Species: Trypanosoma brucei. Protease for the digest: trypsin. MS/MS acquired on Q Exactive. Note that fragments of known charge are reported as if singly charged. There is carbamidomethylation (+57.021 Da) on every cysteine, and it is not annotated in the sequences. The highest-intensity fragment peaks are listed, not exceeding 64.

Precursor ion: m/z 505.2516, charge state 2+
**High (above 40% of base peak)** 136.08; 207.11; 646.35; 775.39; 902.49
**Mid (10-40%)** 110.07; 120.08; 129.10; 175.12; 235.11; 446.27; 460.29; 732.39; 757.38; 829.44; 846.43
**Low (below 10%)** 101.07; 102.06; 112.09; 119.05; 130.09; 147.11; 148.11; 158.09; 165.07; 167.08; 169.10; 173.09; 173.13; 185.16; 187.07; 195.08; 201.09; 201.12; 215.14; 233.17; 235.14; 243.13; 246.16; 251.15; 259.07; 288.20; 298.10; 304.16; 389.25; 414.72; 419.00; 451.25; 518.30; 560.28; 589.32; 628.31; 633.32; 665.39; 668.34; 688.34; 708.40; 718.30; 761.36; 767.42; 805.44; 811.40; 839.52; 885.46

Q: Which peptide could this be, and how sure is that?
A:
* YAEGEATLR (99%)

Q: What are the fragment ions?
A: imm E (102.06); imm R-NH3 (112.09); imm Y (136.08); y1-NH3 (158.09); AT internal (173.09); y1 (175.12); EG internal (187.07); AE internal (201.09); a2 (207.11); TL internal (215.14); b2 (235.11); y2 (288.20); y3 (389.25); y4 (460.29); y6 (646.35); y7-H2O (757.38); y7 (775.39); y8 (846.43)

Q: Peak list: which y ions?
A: y1, y2, y3, y4, y6, y7 and y8.

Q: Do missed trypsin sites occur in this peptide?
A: None present.

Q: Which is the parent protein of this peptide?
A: glutamine--tRNA ligase (Tb09.160.3730, Q38F32), residues 235 to 243.

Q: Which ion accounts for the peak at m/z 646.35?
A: Ion: y6. m/z: 646.35. Corresponds to the last 6 residues (GEATLR), charge 1+.